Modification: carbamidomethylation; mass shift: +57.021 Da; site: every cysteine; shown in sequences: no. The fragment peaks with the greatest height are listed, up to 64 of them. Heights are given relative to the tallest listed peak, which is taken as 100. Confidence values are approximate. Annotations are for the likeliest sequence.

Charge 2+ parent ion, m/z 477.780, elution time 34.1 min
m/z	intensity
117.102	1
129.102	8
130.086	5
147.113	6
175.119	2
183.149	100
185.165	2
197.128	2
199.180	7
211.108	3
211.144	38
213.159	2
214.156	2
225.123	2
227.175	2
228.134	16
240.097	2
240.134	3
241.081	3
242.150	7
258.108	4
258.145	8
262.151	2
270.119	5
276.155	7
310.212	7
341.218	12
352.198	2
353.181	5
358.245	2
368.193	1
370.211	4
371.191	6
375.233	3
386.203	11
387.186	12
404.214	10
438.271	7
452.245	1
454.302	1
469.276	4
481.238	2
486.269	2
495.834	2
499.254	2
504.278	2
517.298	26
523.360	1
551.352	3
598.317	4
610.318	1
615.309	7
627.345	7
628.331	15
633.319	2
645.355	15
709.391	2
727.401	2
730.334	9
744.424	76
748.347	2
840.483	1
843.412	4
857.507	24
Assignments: y1 +K = 147.11, y2 +E = 276.16, y3 +Q = 404.21, y4 +L = 517.30, y5 +Q = 645.36, y6 +V = 744.42, y7 +I = 857.51, b2 +PI = 211.14, b3 +V = 310.21, b4 +Q = 438.27, b5 +L = 551.35, y1-H2O = 129.10, y1-NH3 = 130.09, y2-H2O = 258.15, y3-H2O = 386.20, y3-NH3 = 387.19, y5-H2O = 627.35, y5-NH3 = 628.33, y6-NH3 = 727.40, y7-NH3 = 840.48, a2 = 183.15, a5 = 523.36, internal IV-CO = 185.17, internal IV = 213.16, internal QL-CO = 214.16, internal VQ = 228.13, internal QE-H2O = 240.10, internal QL = 242.15, internal QE = 258.11, internal IVQ = 341.22, internal LQE-H2O = 353.18, internal QLQ = 370.21, internal LQE = 371.19, internal IVQL = 454.30, internal VQLQ = 469.28, internal QLQE = 499.25
Best candidate: PIVQLQEK - 90%
Mods: none
Share of listed intensity explained: 85%
Protein's organism: Homo sapiens
Observed mass: 953.545 Da

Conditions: This sample is of Homo sapiens origin. The technique used to fragment the peptides was HCD.